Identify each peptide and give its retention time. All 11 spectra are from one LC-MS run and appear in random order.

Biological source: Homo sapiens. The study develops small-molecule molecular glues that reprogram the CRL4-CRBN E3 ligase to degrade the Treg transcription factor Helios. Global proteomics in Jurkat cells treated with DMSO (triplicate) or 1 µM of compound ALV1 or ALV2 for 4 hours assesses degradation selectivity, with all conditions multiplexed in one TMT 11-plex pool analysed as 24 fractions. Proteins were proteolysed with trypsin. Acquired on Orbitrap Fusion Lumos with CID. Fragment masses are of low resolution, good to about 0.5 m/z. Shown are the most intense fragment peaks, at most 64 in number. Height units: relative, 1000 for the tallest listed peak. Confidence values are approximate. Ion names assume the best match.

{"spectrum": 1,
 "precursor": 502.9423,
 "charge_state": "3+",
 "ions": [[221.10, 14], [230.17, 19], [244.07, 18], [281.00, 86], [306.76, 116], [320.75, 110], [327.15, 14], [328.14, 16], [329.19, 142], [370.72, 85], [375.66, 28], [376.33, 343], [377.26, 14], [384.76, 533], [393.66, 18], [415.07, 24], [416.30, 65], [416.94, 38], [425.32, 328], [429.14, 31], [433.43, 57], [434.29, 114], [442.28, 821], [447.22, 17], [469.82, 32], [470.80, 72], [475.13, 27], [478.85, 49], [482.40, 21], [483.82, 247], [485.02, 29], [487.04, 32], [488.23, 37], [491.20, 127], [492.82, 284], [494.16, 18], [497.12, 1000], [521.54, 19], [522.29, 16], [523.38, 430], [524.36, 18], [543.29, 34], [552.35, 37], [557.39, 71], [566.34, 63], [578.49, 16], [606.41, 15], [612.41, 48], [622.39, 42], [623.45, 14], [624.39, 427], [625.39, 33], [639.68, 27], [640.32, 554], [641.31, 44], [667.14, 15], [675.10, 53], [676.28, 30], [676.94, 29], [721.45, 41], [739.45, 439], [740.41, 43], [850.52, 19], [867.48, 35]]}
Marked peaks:
| m/z | ion |
|---|---|
| 376.33 | y1 +K[+229.1629] |
| 523.38 | y2 +F |
| 624.39 | y3 +T |
| 739.45 | y4 +D |
| 867.48 | y5 +Q |
| 434.29 | y5^2+ |
| 416.30 | b1 +[+229.1629]-W |
| 640.32 | b3 +SH |
| 320.75 | b3^2+ |
| 384.76 | b4^2+ +Q |
| 442.28 | b5^2+ +D |
| 492.82 | b6^2+ +T |
| 566.34 | b7^2+ +F |
| 721.45 | y4-H2O |
| 622.39 | b3-H2O |
| 483.82 | b6-H2O^2+ |
| 612.41 | a3 |
| 497.12 | precursor-H2O^3+ |
| 377.26 | y1 isotope |
| 524.36 | y2 isotope |
| 623.45 | b3-H2O isotope |
| 625.39 | y3 isotope |
| 641.31 | b3 isotope |
| 740.41 | y4 isotope |
Possible sequences:
  [+229.1629]-WSHQDTFK[+229.1629] (99%)
Eluted at 46.8 min

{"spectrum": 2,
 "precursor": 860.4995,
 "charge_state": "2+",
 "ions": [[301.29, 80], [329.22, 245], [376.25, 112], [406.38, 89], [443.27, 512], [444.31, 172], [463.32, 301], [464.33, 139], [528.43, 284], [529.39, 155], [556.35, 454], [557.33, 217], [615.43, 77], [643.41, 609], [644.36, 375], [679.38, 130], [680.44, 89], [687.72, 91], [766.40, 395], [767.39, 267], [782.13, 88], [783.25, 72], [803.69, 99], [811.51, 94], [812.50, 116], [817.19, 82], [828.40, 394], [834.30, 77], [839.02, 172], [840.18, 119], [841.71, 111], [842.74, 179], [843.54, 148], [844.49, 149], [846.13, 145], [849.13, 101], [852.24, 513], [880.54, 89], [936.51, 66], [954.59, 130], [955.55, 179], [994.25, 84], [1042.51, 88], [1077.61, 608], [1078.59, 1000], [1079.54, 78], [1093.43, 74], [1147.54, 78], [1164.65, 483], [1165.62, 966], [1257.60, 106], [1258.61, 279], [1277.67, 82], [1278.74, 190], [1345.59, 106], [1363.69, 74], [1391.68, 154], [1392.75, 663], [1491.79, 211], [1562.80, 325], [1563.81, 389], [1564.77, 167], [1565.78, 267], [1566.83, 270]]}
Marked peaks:
| m/z | ion |
|---|---|
| 376.25 | y1 +K[+229.1629] |
| 463.32 | y2 +S |
| 679.38 | y4 +SE |
| 766.40 | y5 +S |
| 1077.61 | y8 +PTI |
| 1164.65 | y9 +S |
| 1277.67 | y10 +I |
| 1391.68 | y11 +N |
| 329.22 | b1 +[+229.1629]-V |
| 443.27 | b2 +N |
| 556.35 | b3 +I |
| 643.41 | b4 +S |
| 954.59 | b7 +PTI |
| 1257.60 | b10 +SSE |
| 1147.54 | y9-NH3 |
| 936.51 | b7-H2O |
| 301.29 | a1 |
| 528.43 | a3 |
| 615.43 | a4 |
| 444.31 | b2 isotope |
| 557.33 | b3 isotope |
Possible sequences:
  [+229.1629]-VNISPTISSESK[+229.1629] (99%)
Eluted at 79.2 min

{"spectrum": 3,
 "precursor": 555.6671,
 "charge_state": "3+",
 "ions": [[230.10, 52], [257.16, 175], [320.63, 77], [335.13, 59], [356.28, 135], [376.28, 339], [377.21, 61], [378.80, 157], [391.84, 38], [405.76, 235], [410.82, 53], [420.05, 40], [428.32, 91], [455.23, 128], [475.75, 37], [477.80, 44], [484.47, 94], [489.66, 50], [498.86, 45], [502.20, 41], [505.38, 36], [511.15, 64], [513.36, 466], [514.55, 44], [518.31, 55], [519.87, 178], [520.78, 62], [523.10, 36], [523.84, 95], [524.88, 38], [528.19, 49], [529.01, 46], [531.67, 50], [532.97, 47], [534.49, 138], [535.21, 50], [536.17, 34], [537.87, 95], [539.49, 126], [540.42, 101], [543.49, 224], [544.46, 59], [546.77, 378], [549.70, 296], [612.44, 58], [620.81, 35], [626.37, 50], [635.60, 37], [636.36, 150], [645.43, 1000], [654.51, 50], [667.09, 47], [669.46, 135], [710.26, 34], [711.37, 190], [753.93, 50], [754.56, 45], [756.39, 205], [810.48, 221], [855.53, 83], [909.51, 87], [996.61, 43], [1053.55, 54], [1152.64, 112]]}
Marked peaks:
| m/z | ion |
|---|---|
| 376.28 | y1 +K[+229.1629] |
| 513.36 | y2 +H |
| 257.16 | y2^2+ |
| 612.44 | y3 +V |
| 669.46 | y4 +G |
| 756.39 | y5 +S |
| 378.80 | y5^2+ |
| 855.53 | y6 +V |
| 428.32 | y6^2+ |
| 477.80 | y7^2+ +V |
| 654.51 | y11^2+ |
| 711.37 | b5 |
| 356.28 | b5^2+ |
| 810.48 | b6 +V |
| 405.76 | b6^2+ |
| 909.51 | b7 +V |
| 455.23 | b7^2+ |
| 996.61 | b8 +S |
| 498.86 | b8^2+ |
| 1053.55 | b9 +G |
| 1152.64 | b10 +V |
| 645.43 | b11^2+ +H |
| 518.31 | b9-H2O^2+ |
| 636.36 | b11-H2O^2+ |
| 549.70 | precursor-H2O^3+ |
| 377.21 | y1 isotope |
| 514.55 | y2 isotope |
Possible sequences:
  [+229.1629]-QGQPAVVSGVHK[+229.1629] (99%)
Eluted at 31.2 min

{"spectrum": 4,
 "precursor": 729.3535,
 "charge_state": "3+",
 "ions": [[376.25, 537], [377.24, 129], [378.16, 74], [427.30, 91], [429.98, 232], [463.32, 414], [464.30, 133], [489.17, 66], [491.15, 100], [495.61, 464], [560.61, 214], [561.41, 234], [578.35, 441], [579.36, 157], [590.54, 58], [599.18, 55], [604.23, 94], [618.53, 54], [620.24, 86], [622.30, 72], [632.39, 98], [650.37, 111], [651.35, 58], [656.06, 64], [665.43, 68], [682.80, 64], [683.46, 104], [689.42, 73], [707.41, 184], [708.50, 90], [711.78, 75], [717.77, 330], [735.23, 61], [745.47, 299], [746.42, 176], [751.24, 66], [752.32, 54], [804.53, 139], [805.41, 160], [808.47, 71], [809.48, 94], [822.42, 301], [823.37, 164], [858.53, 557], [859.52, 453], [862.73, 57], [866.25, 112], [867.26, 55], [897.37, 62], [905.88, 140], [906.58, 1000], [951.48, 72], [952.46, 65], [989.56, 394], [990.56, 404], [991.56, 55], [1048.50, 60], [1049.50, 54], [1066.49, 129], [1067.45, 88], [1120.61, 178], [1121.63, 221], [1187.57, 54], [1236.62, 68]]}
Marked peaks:
| m/z | ion |
|---|---|
| 376.25 | y1 +K[+229.1629] |
| 463.32 | y2 +S |
| 578.35 | y3 +D |
| 707.41 | y4 +E |
| 822.42 | y5 +D |
| 951.48 | y6 +E |
| 1066.49 | y7 +D |
| 632.39 | b4 |
| 745.47 | b5 +L |
| 858.53 | b6 +L |
| 429.98 | b6^2+ |
| 989.56 | b7 +M |
| 495.61 | b7^2+ |
| 1120.61 | b8 +M |
| 618.53 | b9^2+ +D |
| 682.80 | b10^2+ +E |
| 905.88 | b14^2+ |
| 689.42 | y4-H2O |
| 1048.50 | y7-H2O |
| 377.24 | y1 isotope |
| 464.30 | y2 isotope |
| 579.36 | y3 isotope |
| 708.50 | y4 isotope |
| 746.42 | b5 isotope |
| 823.37 | y5 isotope |
| 1067.45 | y7 isotope |
Possible sequences:
  [+229.1629]-AEMALLMMDEDEDSK[+229.1629] (99%)
Eluted at 174.6 min

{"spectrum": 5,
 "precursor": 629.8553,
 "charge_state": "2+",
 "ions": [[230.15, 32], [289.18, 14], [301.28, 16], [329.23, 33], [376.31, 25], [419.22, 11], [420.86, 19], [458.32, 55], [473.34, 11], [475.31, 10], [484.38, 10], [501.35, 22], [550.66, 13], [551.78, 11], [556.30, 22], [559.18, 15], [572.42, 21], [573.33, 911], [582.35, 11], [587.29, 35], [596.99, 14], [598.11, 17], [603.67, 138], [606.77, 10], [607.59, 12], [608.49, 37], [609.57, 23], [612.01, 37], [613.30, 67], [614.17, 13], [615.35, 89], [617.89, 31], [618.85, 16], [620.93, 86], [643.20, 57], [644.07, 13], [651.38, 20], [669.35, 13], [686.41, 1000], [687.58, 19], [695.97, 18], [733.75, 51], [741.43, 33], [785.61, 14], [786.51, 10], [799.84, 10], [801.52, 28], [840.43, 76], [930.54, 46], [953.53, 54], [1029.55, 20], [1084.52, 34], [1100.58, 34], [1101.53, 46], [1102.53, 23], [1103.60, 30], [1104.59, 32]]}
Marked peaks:
| m/z | ion |
|---|---|
| 419.22 | y3 +IMR |
| 686.41 | y6 +PAV |
| 801.52 | y7 +D |
| 930.54 | y8 +E |
| 329.23 | b1 +[+229.1629]-V |
| 458.32 | b2 +E |
| 573.33 | b3 +D |
| 741.43 | b5 +PA |
| 840.43 | b6 +V |
| 953.53 | b7 +I |
| 1084.52 | b8 +M |
| 501.35 | y4-NH3 |
| 572.42 | y5-NH3 |
| 556.30 | b3-NH3 |
| 620.93 | precursor-H2O^2+ |
| 687.58 | y6 isotope |
Possible sequences:
  [+229.1629]-VEDPAVIMR (99%)
Eluted at 75.9 min

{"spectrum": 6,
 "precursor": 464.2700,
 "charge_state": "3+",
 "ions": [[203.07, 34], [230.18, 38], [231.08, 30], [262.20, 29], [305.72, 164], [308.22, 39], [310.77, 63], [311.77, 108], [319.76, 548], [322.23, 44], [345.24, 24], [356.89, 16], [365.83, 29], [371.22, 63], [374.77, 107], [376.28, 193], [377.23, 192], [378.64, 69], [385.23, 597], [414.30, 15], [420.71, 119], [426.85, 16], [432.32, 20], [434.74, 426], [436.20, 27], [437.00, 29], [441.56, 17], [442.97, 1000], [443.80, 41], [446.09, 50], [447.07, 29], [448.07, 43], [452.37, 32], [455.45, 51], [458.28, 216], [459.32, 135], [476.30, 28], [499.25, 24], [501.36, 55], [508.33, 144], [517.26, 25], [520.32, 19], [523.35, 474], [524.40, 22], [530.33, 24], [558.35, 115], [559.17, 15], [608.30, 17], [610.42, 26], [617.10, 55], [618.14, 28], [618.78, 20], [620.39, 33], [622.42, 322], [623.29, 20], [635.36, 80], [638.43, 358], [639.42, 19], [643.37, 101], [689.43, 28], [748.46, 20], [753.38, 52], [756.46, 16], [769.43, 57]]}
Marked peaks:
| m/z | ion |
|---|---|
| 376.28 | y1 +K[+229.1629] |
| 523.35 | y2 +M[+15.9949] |
| 622.42 | y3 +V |
| 311.77 | y3^2+ |
| 753.38 | y4 +M |
| 414.30 | b2 +[+229.1629]-LA |
| 501.36 | b3 +S |
| 638.43 | b4 +H |
| 319.76 | b4^2+ |
| 769.43 | b5 +M |
| 385.23 | b5^2+ |
| 434.74 | b6^2+ +V |
| 508.33 | b7^2+ +M[+15.9949] |
| 620.39 | b4-H2O |
| 458.28 | precursor-H2O^3+ |
| 524.40 | y2 isotope |
| 623.29 | y3 isotope |
| 639.42 | b4 isotope |
Possible sequences:
  [+229.1629]-LASHMVM[+15.9949]K[+229.1629] (99%)
Eluted at 41.5 min

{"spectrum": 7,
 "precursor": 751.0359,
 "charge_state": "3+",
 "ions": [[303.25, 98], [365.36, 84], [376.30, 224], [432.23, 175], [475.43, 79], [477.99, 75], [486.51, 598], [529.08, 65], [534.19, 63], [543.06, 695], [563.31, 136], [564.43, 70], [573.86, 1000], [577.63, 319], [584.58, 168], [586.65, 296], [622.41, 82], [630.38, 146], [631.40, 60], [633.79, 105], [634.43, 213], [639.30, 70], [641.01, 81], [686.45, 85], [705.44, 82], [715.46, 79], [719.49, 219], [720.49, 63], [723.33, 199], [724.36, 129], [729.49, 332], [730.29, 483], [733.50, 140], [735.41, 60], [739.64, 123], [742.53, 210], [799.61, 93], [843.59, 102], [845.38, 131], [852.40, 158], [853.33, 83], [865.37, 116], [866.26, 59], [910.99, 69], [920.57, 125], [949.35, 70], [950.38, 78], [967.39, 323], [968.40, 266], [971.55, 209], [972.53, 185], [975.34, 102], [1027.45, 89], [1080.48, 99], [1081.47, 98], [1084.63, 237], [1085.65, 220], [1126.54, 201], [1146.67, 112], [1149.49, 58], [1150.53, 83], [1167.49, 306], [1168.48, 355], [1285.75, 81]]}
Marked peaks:
| m/z | ion |
|---|---|
| 303.25 | y2 +QR |
| 432.23 | y3 +E |
| 563.31 | y4 +M |
| 723.33 | y5 +C[+57.0215] |
| 852.40 | y6 +E |
| 967.39 | y7 +D |
| 1080.48 | y8 +L |
| 1167.49 | y9 +S |
| 584.58 | y9^2+ |
| 641.01 | y10^2+ +I |
| 630.38 | b4 |
| 729.49 | b5 +V |
| 365.36 | b5^2+ |
| 843.59 | b6 +N |
| 971.55 | b7 +Q |
| 486.51 | b7^2+ |
| 1084.63 | b8 +I |
| 543.06 | b8^2+ |
| 586.65 | b9^2+ +S |
| 949.35 | y7-H2O |
| 950.38 | y7-NH3 |
| 1149.49 | y9-H2O |
| 577.63 | b9-H2O^2+ |
| 631.40 | b4 isotope |
| 853.33 | y6 isotope |
Possible sequences:
  [+229.1629]-ISEAVNQISLDEC[+57.0215]MEQR (99%)
Eluted at 127.0 min

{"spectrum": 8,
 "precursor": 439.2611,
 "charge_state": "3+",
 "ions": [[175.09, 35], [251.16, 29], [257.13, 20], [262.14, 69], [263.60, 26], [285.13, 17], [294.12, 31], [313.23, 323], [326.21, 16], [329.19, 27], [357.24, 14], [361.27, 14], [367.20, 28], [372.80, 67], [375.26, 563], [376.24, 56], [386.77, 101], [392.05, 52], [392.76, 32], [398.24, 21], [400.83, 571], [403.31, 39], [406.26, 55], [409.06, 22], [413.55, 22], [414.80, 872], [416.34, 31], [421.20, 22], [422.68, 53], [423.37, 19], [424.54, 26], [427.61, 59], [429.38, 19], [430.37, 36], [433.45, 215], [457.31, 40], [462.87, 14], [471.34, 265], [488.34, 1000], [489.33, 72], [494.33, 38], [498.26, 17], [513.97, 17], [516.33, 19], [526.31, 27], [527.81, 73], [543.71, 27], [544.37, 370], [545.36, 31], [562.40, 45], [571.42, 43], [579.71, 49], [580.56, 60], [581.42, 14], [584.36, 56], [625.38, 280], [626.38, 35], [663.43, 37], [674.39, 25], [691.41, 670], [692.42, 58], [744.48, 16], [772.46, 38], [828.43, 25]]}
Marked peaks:
| m/z | ion |
|---|---|
| 175.09 | y1 +R |
| 262.14 | y2 +S |
| 375.26 | y3 +L |
| 488.34 | y4 +L |
| 625.38 | y5 +H |
| 313.23 | y5^2+ |
| 772.46 | y6 +F |
| 386.77 | y6^2+ |
| 494.33 | y8^2+ +SQ |
| 329.19 | b1 +[+229.1629]-V |
| 416.34 | b2 +S |
| 544.37 | b3 +Q |
| 691.41 | b4 +F |
| 828.43 | b5 +H |
| 414.80 | b5^2+ |
| 527.81 | b7^2+ +LL |
| 571.42 | b8^2+ +S |
| 398.24 | b2-H2O |
| 526.31 | b3-H2O |
| 471.34 | b6^2+ or y4-NH3 |
| 433.45 | precursor-H2O^3+ |
| 376.24 | y3 isotope |
| 489.33 | y4 isotope |
| 545.36 | b3 isotope |
| 626.38 | y5 isotope |
| 692.42 | b4 isotope |
Possible sequences:
  [+229.1629]-VSQFHLLSR (99%)
Eluted at 72.6 min

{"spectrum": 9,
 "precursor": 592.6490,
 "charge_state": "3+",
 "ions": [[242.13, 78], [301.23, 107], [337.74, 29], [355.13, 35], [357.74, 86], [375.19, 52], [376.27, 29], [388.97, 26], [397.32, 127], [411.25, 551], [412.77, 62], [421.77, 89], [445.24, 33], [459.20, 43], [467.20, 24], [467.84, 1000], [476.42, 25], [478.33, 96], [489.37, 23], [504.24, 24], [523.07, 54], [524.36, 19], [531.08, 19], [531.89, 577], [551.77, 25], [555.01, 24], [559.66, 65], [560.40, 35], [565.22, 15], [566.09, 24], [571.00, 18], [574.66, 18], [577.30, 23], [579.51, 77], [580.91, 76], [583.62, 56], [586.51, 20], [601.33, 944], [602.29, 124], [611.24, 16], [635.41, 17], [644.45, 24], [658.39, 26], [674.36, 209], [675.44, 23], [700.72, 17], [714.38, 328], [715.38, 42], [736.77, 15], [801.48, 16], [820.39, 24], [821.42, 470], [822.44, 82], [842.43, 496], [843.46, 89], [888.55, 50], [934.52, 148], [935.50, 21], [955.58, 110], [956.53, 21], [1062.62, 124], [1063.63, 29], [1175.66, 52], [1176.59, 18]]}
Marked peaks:
| m/z | ion |
|---|---|
| 375.19 | y3 +AER |
| 504.24 | y4 +E |
| 601.33 | y5 +P |
| 714.38 | y6 +L |
| 357.74 | y6^2+ |
| 842.43 | y7 +Q |
| 421.77 | y7^2+ |
| 955.58 | y8 +L |
| 478.33 | y8^2+ |
| 551.77 | y9^2+ +F |
| 301.23 | b1 +[+229.1629]-A |
| 560.40 | b3 +MQ |
| 674.36 | b4 +N |
| 821.42 | b5 +F |
| 411.25 | b5^2+ |
| 934.52 | b6 +L |
| 467.84 | b6^2+ |
| 1062.62 | b7 +Q |
| 531.89 | b7^2+ |
| 1175.66 | b8 +L |
| 412.77 | y7-H2O^2+ |
| 579.51 | b8-H2O^2+ |
| 602.29 | y5 isotope |
| 675.44 | b4 isotope |
| 715.38 | y6 isotope |
| 822.44 | b5 isotope |
| 843.46 | y7 isotope |
| 935.50 | b6 isotope |
| 956.53 | y8 isotope |
| 1063.63 | b7 isotope |
| 1176.59 | b8 isotope |
Possible sequences:
  [+229.1629]-AMQNFLQLPEAER (99%)
Eluted at 147.2 min

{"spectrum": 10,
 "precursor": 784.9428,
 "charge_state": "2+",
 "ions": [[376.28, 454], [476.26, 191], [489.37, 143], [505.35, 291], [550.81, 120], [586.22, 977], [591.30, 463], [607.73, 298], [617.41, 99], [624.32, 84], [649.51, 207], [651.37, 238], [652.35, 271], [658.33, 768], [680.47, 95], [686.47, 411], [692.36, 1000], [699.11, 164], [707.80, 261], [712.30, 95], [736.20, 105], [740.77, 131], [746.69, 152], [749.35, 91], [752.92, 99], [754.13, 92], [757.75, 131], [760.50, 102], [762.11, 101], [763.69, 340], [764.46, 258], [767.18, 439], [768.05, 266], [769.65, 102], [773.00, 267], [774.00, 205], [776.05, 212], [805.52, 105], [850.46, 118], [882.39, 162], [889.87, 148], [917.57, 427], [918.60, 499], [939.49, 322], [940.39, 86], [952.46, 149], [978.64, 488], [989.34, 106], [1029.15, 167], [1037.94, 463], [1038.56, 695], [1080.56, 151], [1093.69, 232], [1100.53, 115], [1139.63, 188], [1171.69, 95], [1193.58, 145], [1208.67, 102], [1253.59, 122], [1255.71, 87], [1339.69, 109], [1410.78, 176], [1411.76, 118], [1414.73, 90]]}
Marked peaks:
| m/z | ion |
|---|---|
| 376.28 | y1 +K[+229.1629] |
| 489.37 | y2 +L |
| 617.41 | y3 +Q |
| 978.64 | y6 +TLF |
| 1093.69 | y7 +D |
| 1208.67 | y8 +D |
| 476.26 | b2 +[+229.1629]-MD |
| 591.30 | b3 +D |
| 692.36 | b4 +T |
| 805.52 | b5 +L |
| 952.46 | b6 +F |
| 1080.56 | b7 +Q |
| 1193.58 | b8 +L |
| 776.05 | precursor-H2O^2+ |
Possible sequences:
  [+229.1629]-MDDTLFQLK[+229.1629] (99%)
Eluted at 163.3 min

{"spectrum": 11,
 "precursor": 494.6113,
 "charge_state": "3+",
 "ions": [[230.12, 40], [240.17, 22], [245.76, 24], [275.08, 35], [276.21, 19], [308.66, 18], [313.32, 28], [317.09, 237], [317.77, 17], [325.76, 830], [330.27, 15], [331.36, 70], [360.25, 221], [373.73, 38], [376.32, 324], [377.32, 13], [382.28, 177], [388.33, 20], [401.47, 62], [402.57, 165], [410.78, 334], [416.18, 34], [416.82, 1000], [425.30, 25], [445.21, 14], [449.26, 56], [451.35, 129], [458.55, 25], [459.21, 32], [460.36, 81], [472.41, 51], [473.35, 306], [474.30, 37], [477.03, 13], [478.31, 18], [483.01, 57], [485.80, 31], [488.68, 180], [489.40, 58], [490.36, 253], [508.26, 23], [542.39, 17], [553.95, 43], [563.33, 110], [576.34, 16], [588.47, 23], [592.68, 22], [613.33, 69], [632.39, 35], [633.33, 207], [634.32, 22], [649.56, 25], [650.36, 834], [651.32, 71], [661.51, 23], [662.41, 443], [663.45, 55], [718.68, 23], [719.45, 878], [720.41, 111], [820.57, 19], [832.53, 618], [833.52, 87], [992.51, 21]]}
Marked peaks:
| m/z | ion |
|---|---|
| 376.32 | y1 +K[+229.1629] |
| 490.36 | y2 +N |
| 245.76 | y2^2+ |
| 650.36 | y3 +C[+57.0215] |
| 325.76 | y3^2+ |
| 382.28 | y4^2+ +I |
| 820.57 | y5 +G |
| 410.78 | y5^2+ |
| 460.36 | y6^2+ +V |
| 563.33 | b3 +[+229.1629]-DFA |
| 662.41 | b4 +V |
| 719.45 | b5 +G |
| 360.25 | b5^2+ |
| 832.53 | b6 +I |
| 416.82 | b6^2+ |
| 992.51 | b7 +C[+57.0215] |
| 553.95 | b8^2+ +N |
| 472.41 | y2-H2O |
| 473.35 | y2-NH3 |
| 632.39 | y3-H2O |
| 633.33 | y3-NH3 |
| 488.68 | precursor-H2O^3+ |
| 377.32 | y1 isotope |
| 634.32 | y3-NH3 isotope |
| 651.32 | y3 isotope |
| 663.45 | b4 isotope |
| 720.41 | b5 isotope |
| 833.52 | b6 isotope |
Possible sequences:
  [+229.1629]-DFAVGIC[+57.0215]NK[+229.1629] (99%)
Eluted at 94.2 min